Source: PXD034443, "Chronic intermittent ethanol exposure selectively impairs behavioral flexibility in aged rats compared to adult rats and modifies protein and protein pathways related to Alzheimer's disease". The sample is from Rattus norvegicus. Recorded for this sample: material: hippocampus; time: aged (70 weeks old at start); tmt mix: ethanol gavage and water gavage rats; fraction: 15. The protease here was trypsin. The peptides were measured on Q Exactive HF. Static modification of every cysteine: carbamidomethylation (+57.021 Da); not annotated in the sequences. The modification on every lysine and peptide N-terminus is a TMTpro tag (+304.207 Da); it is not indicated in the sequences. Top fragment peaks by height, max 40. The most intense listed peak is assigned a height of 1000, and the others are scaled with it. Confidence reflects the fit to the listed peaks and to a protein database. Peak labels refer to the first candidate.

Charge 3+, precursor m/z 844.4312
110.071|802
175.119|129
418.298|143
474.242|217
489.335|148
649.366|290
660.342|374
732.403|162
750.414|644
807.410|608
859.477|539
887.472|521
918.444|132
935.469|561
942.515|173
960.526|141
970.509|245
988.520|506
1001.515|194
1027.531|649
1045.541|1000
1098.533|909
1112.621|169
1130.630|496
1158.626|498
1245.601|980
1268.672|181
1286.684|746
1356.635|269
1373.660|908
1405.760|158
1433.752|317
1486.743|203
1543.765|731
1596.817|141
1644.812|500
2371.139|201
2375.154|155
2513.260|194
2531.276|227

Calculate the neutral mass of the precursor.
2530.272 Da; that is (m/z − 1.00728) times 3.

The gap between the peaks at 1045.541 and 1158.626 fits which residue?
Gap 113.085: leucine or isoleucine (L/I), residue mass 113.084.

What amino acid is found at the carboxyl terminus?
It is arginine (R).

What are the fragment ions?
- 110.071: immonium H
- 175.119: y1
- 418.298: b1
- 474.242: y4
- 489.335: b2
- 649.366: b3
- 660.342: y6
- 732.403: b4-H2O
- 750.414: b4
- 807.410: y7
- 859.477: a5
- 887.472: b5
- 918.444: y8-NH3
- 935.469: y8
- 960.526: a6
- 970.509: b6-H2O
- 988.520: b6
- 1027.531: b7-H2O
- 1045.541: b7
- 1098.533: y9
- 1130.630: a8
- 1158.626: b8
- 1245.601: y10
- 1268.672: b9-H2O
- 1286.684: b9
- 1356.635: y11-NH3
- 1373.660: y11
- 1405.760: a10
- 1433.752: b10
- 1486.743: y12
- 1543.765: y13
- 1596.817: b11
- 1644.812: y14
- 2531.276: parent

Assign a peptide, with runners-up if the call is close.
* LACTHTGIQFYQFSVGNQR, 99%